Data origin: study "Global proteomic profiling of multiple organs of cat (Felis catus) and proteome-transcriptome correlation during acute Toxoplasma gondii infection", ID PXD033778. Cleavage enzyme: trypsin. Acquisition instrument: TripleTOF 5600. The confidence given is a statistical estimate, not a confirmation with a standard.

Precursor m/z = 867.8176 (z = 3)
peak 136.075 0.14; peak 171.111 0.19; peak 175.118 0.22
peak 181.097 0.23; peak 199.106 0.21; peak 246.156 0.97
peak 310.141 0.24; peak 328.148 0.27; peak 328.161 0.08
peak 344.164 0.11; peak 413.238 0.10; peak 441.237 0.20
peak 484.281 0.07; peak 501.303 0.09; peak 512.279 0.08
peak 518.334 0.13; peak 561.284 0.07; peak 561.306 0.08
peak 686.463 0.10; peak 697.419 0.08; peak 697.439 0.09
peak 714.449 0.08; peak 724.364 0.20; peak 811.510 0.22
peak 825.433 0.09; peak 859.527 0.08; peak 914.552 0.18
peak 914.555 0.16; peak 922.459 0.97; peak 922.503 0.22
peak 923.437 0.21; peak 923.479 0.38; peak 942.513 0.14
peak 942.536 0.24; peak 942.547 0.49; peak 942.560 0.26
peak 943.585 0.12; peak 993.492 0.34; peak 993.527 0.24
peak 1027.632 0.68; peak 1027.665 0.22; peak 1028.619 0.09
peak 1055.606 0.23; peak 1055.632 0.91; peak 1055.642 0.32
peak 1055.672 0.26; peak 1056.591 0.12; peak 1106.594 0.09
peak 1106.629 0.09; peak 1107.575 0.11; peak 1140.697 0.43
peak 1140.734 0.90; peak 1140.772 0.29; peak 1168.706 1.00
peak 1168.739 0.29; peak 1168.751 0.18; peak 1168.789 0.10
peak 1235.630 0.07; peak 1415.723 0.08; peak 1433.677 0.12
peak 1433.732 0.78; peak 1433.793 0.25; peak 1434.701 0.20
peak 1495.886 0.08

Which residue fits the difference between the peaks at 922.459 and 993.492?
A gap of 71.033 fits alanine (A), residue mass 71.037.

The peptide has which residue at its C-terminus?
Arginine, symbol R.

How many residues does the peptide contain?
21 amino acid residues.

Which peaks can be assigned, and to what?
* 175.118 = y1 +R
* 246.156 = y2 +A
* 181.097 = y3²⁺ +D
* 561.306 = y5 +SL
* 724.364 = y6 +Y
* 922.459 = y8 +PT
* 993.492 = y9 +A
* 1106.594 = y10 +L
* 1235.630 = y11 +E
* 1433.732 = y13 +PT
* 518.334 = b2 +(itraq8)-GR
* 714.449 = b4 +PV
* 811.510 = b5 +P
* 942.547 = b6 +M
* 1055.632 = b7 +L
* 1168.706 = b8 +I
* 1495.886 = b11 +PTE
* 1415.723 = y13-H2O
* 501.303 = b2-NH3
* 697.439 = b4-NH3
* 1055.606 = b17-H2O²⁺
* 686.463 = a4
* 914.555 = a6
* 1027.632 = a7
* 171.111 = PT-CO internal
* 199.106 = PT internal
* 310.141 = PTE-H2O internal
* 328.148 = PTE internal
* 441.237 = IPTE internal
* 136.075 = imm Y

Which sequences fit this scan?
* (itraq8)-GRPVPMLIPTELAPTYSLDAR [99%]

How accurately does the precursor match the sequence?
Calculation gives m/z 867.8174, hence an error of +0.3 ppm.

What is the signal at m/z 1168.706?
That's b8 at m/z 1168.706, in other words the first 8 residues (GRPVPMLI), charge 1+.

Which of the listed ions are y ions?
y1, y2, y3, y5, y6, y8, y9, y10, y11 and y13.

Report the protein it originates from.
EMAP like 2 (EML2, A0ABI8AKQ9), residues 227 to 247.